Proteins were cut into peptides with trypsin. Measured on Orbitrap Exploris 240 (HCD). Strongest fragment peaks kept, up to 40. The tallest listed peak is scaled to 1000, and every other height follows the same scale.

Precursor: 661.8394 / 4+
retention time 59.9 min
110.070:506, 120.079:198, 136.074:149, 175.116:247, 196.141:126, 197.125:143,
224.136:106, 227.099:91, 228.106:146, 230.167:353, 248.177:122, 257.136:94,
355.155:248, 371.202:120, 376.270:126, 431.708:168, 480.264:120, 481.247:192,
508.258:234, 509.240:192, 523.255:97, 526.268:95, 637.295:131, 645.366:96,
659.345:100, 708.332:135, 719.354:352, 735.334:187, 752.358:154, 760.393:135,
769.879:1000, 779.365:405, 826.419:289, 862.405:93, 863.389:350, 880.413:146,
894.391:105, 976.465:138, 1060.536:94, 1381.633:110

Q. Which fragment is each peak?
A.
m/z 175.116: y1 +R
m/z 523.255: y4 +NYA
m/z 637.295: y5 +N
m/z 708.332: y6 +A
m/z 779.365: y7 +A
m/z 894.391: y8 +D
m/z 719.354: y11++ +GK(+229.16)E
m/z 769.879: y12++ +T
m/z 826.419: y13++ +I
m/z 526.268: b4
m/z 752.358: b6 +PE
m/z 880.413: b7 +Q
m/z 224.136: b2-H2O
m/z 371.202: b3-H2O
m/z 508.258: b4-H2O
m/z 509.240: b4-NH3
m/z 735.334: b6-NH3
m/z 862.405: b7-H2O
m/z 863.389: b7-NH3
m/z 431.708: b7-H2O++
m/z 976.465: b8-NH3
m/z 227.099: internal-PE
m/z 355.155: internal-PEQ
m/z 645.366: internal-TGK(+229.16)E
m/z 659.345: internal-GK(+229.16)ED
m/z 110.070: immonium H
m/z 120.079: immonium F
m/z 136.074: immonium Y
m/z 230.167: whole tag

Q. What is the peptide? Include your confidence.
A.
1. QLFHPEQLITGK(+229.16)EDAANNYAR (confidence 99%)

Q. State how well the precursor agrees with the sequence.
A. m/z calculated: 661.8475. Resulting error: -12.2 ppm.

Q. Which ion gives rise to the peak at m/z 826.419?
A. m/z 826.419 is labelled y13++, which refers to the last 13 residues (ITGKEDAANNYAR), charge 2+.

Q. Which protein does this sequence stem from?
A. Tubulin alpha-1A chain (Tuba1a, P68369), residues 85 to 105 (not unique: other genes encoding it, 6).